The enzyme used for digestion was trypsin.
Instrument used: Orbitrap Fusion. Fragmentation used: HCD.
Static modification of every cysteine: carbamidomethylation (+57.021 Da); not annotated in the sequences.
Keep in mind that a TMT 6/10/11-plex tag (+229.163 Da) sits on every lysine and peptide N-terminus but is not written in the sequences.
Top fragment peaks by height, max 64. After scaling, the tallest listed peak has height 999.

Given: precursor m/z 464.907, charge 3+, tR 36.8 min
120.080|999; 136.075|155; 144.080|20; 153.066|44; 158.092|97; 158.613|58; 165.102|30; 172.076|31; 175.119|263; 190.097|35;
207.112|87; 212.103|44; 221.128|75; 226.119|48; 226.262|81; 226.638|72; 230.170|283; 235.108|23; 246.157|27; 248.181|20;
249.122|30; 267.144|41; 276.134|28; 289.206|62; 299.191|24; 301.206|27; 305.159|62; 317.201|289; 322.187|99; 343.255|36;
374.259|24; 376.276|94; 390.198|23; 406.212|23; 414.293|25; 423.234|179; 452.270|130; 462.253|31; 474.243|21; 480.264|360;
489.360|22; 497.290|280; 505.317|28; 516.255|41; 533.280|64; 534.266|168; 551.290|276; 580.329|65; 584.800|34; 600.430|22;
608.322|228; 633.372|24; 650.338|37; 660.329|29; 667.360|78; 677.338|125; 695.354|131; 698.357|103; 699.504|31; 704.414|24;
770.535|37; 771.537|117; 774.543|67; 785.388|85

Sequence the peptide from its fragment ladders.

The precursor ion at m/z 464.907 carries charge 3+, so its neutral mass is 1391.699 Da.

Take water plus a proton (19.018) as the start and read the y series from the C-terminus:
y1 175.119: +156.101 = R
y2 322.187: +147.068 = F
y3 423.234: +101.047 = T
y4 551.290: +128.056 = Q
y5 698.357: +147.067 = F
y6 785.388: +87.031 = S
Gap from the last y ion to MH+: 607.32 = residues not identified by this step

The b series goes from the N-terminus, and its starting value is a proton (1.007):
b1 317.201: +316.194 = S with the terminal +229.16
b2 480.264: +163.063 = Y
b3 608.322: +128.058 = Q
b4 695.354: +87.032 = S

Sequence matched: SYQSFQTFR (theoretical mass 1391.704 Da).

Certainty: 99%
Peaks accounted for:
120.080  F immonium
480.264  b2
317.201  b1
230.170  tag ion
551.290  y4
175.119  y1
608.322  b3
423.234  y3
534.266  y4-NH3
136.075  Y immonium
695.354  b4
452.270  a2
677.338  b4-H2O
698.357  y5
322.187  y2
158.092  y1-NH3
207.112  internal-SF-CO
785.388  y6
667.360  a4
221.128  internal-TF-CO
580.329  a3
533.280  y4-H2O
305.159  y2-NH3
289.206  a1
267.144  y4-H2O++
462.253  b2-H2O
249.122  internal-TF
276.134  internal-FQ
235.108  internal-SF